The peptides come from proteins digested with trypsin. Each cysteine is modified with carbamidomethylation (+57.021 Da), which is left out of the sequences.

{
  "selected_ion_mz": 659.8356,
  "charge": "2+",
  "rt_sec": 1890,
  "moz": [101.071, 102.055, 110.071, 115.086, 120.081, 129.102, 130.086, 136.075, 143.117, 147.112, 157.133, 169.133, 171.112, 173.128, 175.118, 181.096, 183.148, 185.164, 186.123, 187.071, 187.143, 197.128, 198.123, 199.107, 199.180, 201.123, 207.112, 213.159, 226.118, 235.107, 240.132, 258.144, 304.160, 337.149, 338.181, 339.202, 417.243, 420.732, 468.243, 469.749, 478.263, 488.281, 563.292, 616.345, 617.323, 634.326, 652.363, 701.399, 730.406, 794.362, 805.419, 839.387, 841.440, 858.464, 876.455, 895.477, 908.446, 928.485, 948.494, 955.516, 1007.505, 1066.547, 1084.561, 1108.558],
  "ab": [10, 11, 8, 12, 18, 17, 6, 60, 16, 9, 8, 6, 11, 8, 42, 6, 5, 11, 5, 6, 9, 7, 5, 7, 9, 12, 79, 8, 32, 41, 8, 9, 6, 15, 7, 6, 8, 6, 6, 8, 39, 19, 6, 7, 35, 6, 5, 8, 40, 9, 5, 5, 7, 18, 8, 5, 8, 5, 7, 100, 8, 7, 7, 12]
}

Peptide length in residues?
The peptide is 11 residues long.

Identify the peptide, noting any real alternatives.
AYEPQIEALQ[+0.9840]R
Match confidence: secure
Close rivals: none close

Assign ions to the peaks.
y1	175.12
y2	304.16
y3	417.24
y4	488.28
y5	617.32
y6	730.41
y7	858.46
y8	955.52
y8++	478.26
y9	1084.56
b2	235.11
y7-NH3	841.44
y7-H2O++	420.73
y8-NH3++	469.75
y9-H2O	1066.55
a2	207.11
int PQ-CO	198.12
int PQ	226.12
int PQI	339.20
int EPQI	468.24
int PQIEAL	652.36
imm Q	101.07
imm E	102.06
imm Y	136.08

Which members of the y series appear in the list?
y1, y2, y3, y4, y5, y6, y7, y8 and y9.